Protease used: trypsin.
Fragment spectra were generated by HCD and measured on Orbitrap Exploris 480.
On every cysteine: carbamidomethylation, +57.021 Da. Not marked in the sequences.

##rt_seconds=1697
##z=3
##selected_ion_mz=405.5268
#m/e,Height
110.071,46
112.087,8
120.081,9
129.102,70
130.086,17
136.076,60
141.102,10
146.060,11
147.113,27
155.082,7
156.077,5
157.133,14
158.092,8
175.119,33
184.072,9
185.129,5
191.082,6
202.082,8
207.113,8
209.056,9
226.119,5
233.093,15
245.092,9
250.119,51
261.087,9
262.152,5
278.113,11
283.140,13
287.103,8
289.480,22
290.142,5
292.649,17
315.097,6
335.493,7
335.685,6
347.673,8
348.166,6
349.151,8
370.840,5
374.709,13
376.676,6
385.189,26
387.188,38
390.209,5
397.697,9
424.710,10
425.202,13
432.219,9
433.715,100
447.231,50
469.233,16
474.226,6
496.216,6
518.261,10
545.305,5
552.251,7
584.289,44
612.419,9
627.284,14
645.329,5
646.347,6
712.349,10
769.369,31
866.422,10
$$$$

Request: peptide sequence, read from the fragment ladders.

The precursor ion at m/z 405.5268 carries charge 3+, so its neutral mass is 1213.559 Da.

y series, C-terminal residue first, counted from water plus a proton (19.018):
y1 175.119: +156.101 = R
y2 262.152: +87.033 = S
y3 390.209: +128.057 = Q
y4 447.231: +57.022 = G
y5 584.289: +137.058 = H
y6 712.349: +128.060 = Q
y7 769.369: +57.020 = G
y8 866.422: +97.053 = P
Going from the last y ion to the whole peptide (MH+): 348.14 = an open gap

Start at 1.007 (a proton) and follow the b series from the N-terminus:
b2 278.113: +277.106 = a gap that could be N + Y
b3 349.151: +71.038 = A

These steps get as far as (277.106 Da)APGQHGQSR, leaving the gaps open.

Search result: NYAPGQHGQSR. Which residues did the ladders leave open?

Gap 277.106 -> NY (277.106)
The whole peptide comes to 1213.559 Da, against 1213.559 measured.

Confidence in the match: 0.99
Fragment assignments: [(175.119, "y1 +R"), (262.152, "y2 +S"), (390.209, "y3 +Q"), (447.231, "y4 +G"), (584.289, "y5 +H"), (292.649, "y5^2"), (712.349, "y6 +Q"), (769.369, "y7 +G"), (385.189, "y7^2"), (866.422, "y8 +P"), (433.715, "y8^2"), (289.480, "y8^3"), (469.233, "y9^2 +A"), (278.113, "b2 +NY"), (349.151, "b3 +A"), (158.092, "y1-17"), (347.673, "y6-18^2"), (348.166, "y6-17^2"), (376.676, "y7-17^2"), (424.710, "y8-18^2"), (425.202, "y8-17^2"), (261.087, "b2-17"), (250.119, "a2"), (155.082, "internal PG"), (226.119, "internal APG"), (283.140, "internal PGQ"), (110.071, "imm. H"), (112.087, "imm. R-17"), (136.076, "imm. Y")]